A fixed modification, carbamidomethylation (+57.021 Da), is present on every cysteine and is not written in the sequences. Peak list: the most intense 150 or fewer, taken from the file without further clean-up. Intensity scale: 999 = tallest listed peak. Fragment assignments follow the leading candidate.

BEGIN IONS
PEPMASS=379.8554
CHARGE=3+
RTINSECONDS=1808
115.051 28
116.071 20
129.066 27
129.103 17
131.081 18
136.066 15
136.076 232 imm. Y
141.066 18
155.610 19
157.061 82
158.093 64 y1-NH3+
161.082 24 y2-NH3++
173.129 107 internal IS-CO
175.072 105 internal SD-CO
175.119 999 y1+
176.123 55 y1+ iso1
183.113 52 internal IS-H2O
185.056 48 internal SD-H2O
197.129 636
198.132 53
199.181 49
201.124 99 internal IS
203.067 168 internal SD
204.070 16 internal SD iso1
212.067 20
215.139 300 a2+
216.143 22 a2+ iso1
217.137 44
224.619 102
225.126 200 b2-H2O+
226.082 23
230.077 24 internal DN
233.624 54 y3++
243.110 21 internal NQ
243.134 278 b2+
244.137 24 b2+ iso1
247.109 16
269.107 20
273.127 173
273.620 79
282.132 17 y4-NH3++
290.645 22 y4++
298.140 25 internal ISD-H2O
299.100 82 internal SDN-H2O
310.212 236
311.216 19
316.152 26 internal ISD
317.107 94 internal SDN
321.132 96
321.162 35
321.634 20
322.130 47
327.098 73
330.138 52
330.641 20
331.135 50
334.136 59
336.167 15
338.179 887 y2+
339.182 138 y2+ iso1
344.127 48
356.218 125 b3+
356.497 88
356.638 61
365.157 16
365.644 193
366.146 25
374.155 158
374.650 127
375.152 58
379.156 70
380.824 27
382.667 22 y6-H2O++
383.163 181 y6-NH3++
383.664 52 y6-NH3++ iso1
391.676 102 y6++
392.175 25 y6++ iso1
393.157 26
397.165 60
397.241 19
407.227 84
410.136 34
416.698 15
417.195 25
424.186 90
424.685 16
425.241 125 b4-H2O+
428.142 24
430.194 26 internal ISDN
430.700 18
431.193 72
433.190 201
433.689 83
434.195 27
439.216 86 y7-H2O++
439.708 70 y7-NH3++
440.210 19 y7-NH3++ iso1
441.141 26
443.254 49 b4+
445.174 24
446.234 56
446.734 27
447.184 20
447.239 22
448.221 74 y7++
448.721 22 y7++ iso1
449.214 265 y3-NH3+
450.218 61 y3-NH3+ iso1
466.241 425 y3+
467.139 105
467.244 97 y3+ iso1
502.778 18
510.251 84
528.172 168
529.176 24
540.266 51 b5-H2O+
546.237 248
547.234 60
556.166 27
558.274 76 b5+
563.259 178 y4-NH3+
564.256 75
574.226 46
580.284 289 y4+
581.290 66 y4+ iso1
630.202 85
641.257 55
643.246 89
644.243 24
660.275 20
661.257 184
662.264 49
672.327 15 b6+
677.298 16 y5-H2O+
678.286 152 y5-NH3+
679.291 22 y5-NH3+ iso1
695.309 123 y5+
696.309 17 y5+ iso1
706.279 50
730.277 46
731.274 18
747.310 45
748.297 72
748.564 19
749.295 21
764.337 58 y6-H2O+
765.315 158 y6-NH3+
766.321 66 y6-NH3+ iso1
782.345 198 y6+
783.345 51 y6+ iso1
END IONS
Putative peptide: ELISDNQYR - 99%
Modified residues: none | Molecular formula: C48H76N14O18 | Explained intensity: 57% | From protein: DNA replication licensing factor MCM3 (MCM3, P25205) | Observed mass: 1136.544 Da

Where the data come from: The sample derives from Homo sapiens. The protein sample was treated with trypsin for digestion. Peptide fragmentation: HCD.